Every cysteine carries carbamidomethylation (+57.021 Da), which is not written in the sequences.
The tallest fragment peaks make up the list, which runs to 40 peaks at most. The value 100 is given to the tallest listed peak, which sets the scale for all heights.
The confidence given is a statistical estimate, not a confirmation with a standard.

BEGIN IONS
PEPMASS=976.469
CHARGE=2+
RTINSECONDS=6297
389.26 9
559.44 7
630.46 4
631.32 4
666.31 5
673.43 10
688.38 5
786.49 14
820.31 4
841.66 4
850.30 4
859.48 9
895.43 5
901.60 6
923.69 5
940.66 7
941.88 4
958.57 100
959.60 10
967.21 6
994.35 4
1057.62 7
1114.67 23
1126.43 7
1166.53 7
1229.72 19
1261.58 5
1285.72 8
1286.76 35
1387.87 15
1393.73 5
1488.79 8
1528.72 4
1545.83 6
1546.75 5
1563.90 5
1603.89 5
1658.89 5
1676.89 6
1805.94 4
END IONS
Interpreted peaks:
ion	m/z
y3 +IEK	389.26
y5 +GI	559.44
y6 +N	673.43
y7 +L	786.49
y8 +D	901.60
y9 +G	958.57
y10 +V	1057.62
y11 +G	1114.67
y12 +N(deam)	1229.72
y13 +G	1286.76
y14 +T	1387.87
y15 +T	1488.79
y16 +D	1603.89
y17^2 +N	859.48
b6	666.31
b9 +GN(deam)G	895.43
b10 +V	994.35
b12 +GD	1166.53
b14 +LN	1393.73
b16 +GI	1563.90
b17 +I	1676.89
b18 +E	1805.94
y9-H2O	940.66
b8-H2O	820.31
b13-H2O	1261.58
b16-H2O	1545.83
b17-H2O	1658.89
y9 iso1	959.60
Sequence: SFNDTTGN(deam)GVGDLNGIIEK
Certainty: confident
Modifications: deamidation on N8
Elemental formula: C82H130N22O33
Theoretical neutral mass: 1950.9171 Da
Matched intensity: 85%
From protein: Trehalose-6-phosphate hydrolase (treA, P39795)
Order not fixed by the main ion series: S1-F2, G15-I16

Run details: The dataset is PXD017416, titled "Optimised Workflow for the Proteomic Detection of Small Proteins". Source organism: Bacillus subtilis subsp. subtilis str. 168. Protein cleavage by trypsin. Precursors were fragmented using CID. Fragment m/z values are accurate only to about 0.5.